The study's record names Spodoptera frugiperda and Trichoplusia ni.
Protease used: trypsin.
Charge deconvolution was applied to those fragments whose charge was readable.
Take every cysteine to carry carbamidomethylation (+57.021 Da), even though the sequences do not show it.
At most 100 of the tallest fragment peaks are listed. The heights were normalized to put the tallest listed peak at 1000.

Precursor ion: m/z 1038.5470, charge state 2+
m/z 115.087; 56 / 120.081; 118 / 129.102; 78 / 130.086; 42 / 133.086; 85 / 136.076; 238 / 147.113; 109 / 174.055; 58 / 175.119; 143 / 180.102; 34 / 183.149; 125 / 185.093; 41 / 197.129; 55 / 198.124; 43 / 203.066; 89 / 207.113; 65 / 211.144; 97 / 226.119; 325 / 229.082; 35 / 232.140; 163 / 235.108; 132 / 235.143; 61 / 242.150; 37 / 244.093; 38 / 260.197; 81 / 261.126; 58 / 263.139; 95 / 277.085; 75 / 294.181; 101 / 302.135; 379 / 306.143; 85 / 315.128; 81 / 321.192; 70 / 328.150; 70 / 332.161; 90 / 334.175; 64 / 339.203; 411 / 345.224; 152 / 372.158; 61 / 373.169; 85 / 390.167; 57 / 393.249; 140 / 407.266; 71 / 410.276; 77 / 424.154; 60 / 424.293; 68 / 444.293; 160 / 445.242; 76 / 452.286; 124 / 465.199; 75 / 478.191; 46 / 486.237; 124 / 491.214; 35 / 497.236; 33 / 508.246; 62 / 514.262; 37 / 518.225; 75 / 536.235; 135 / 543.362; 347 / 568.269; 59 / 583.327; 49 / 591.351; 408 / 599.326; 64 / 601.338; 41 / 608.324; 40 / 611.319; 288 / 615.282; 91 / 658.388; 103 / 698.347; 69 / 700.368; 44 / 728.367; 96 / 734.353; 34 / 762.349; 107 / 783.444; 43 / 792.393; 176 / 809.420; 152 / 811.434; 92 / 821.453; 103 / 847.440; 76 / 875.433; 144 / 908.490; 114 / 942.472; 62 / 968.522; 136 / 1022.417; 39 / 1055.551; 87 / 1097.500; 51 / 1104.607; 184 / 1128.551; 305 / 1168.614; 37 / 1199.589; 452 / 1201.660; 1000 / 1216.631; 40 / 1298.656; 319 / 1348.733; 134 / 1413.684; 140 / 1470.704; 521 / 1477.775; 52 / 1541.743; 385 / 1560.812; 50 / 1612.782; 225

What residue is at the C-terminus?
The residue is lysine (K).

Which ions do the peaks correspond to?
imm F at 120.081 | y1-H2O at 129.102 | y1-NH3 at 130.086 | y1 at 147.113 | a2 at 183.149 | b2 at 211.144 | y2 at 260.197 | PPV internal at 294.181 | b3-H2O at 321.192 | PSF internal at 332.161 | b3 at 339.203 | LM[Oxidation]E-H2O internal at 372.158 | LM[Oxidation]E internal at 390.167 | PPVV internal at 393.249 | y3 at 407.266 | M[Oxidation]EF internal at 424.154 | a4 at 424.293 | PSFI internal at 445.242 | b4 at 452.286 | PQLM[Oxidation] internal at 486.237 | QLM[Oxidation]E internal at 518.225 | y5 at 591.351 | b5 at 599.326 | y10 2+ at 601.338 | PPVVW[Dioxidation] internal at 611.319 | PQLM[Oxidation]E internal at 615.282 | PVVW[Dioxidation]PS internal at 698.347 | a6 at 700.368 | b6 at 728.367 | PQLM[Oxidation]EF internal at 762.349 | y6-NH3 at 792.393 | y6 at 809.420 | b7-CH4SO at 811.434 | a7 at 847.440 | b7 at 875.433 | y7 at 908.490 | y9 at 1104.607 | b10 at 1168.614 | y10 at 1201.660 | y11 at 1348.733 | y12 at 1477.775 | y13-CH4SO at 1560.812

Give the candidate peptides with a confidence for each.
LPQLM[Oxidation]EFPPVVW[Dioxidation]PSFIK
Reliability: 90%
Other contenders: none close

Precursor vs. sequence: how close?
Calculation gives m/z 1038.5474, hence an error of -0.3 ppm.

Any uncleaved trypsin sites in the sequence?
Count: 0.

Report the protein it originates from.
M-AAA protease-interacting protein 1, mitochondrial (LOC118279318, A0A9R0ES26, Spodoptera frugiperda), residues 57 to 73; the same sequence is also encoded elsewhere (other genes: 1).

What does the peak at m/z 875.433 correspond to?
That peak, m/z 875.433, is b7: the first 7 residues (LPQLMEF), charge 1+.